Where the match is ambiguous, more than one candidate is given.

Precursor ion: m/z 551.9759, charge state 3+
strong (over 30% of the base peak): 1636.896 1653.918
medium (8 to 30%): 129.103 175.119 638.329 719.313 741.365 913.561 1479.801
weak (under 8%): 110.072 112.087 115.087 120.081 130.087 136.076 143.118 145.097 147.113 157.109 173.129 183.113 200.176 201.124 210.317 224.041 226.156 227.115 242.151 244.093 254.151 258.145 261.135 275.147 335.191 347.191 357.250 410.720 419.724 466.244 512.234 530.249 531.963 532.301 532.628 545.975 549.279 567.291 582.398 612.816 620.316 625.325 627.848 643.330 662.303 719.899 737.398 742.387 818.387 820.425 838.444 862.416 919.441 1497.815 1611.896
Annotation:
* 175.119 = y1 +R
* 913.561 = y7
* 627.848 = y10(2+) +PED
* 741.365 = b6
* 612.816 = b10(2+)
* 1479.801 = b12 +VR
* 157.109 = y1-18
* 335.191 = y5-18(2+)
* 227.115 = b2-17
* 545.975 = p-18(3+)
* 1653.918 = p
* 112.087 = R-17 immonium
Best hit: SRRPEDIIQEVRR
Est. probability: 0.90
Elemental formula: C68H120N26O22
Calculated mass: 1652.9070 Da
Error: -0.7 ppm
Explained intensity: 45%
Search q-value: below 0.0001

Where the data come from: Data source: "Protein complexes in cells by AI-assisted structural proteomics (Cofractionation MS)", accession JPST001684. The sample originates from Bacillus subtilis subsp. subtilis str. 168. Sample details: strain: 168. The peptides result from digestion with trypsin. Which instrument? Q Exactive.